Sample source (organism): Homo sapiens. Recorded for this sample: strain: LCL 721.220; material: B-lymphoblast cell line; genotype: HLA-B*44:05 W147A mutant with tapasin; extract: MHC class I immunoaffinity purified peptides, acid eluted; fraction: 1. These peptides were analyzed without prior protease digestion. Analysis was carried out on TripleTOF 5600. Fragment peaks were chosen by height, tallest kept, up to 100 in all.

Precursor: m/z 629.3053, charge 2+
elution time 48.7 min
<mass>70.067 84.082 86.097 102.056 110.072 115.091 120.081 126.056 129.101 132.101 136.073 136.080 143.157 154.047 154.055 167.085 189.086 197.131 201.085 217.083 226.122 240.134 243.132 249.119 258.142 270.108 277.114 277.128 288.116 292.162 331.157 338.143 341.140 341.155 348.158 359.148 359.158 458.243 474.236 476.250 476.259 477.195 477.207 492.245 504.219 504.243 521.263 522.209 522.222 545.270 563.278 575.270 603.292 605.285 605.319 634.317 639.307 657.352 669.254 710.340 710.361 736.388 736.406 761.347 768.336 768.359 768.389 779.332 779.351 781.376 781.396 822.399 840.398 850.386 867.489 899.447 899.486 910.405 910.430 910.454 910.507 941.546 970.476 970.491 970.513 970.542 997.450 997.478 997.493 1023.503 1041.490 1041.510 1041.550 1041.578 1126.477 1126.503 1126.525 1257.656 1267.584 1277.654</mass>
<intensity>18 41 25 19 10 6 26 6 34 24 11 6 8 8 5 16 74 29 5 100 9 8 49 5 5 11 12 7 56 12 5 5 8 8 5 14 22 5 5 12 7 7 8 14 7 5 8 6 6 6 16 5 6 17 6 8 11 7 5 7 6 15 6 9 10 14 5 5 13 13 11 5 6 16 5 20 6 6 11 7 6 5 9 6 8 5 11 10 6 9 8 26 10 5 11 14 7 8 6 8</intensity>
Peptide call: SEAAYKEAFEI
Match confidence: very strong
Chemical formula: C57H84N12O20
Mass error: +2.8 ppm
Matched intensity: 51%
Bond coverage: 8 of 10
Source protein: 14-3-3 protein eta (YWHAH, Q04917)
Position in protein: 150-160
Residues whose order the peaks leave open: S1-E2, K6-E7
Assigned peaks: 86.10: imm. L/I; 102.06: imm. E; 120.08: imm. F; 132.10: y1; 136.07: imm. Y; 189.09: a2; 201.09: internal-EA; 217.08: b2; 240.13: internal-KE-H2O; 243.13: y2-H2O; 258.14: internal-KE; 270.11: b3-H2O; 288.12: b3; 292.16: internal-YK; 331.16: a4; 341.14: b4-H2O; 359.16: b4; 476.25: internal-KEAF; 477.20: internal-EAFE; 492.25: internal-AYKE; 521.26: y9(2+); 522.22: b5; 736.39: y6; 761.35: b7-H2O; 779.35: b7; 822.40: a8; 850.39: b8; 899.45: y7; 970.49: y8; 997.45: b9; 1023.50: y9-H2O; 1041.51: y9; 1126.50: b10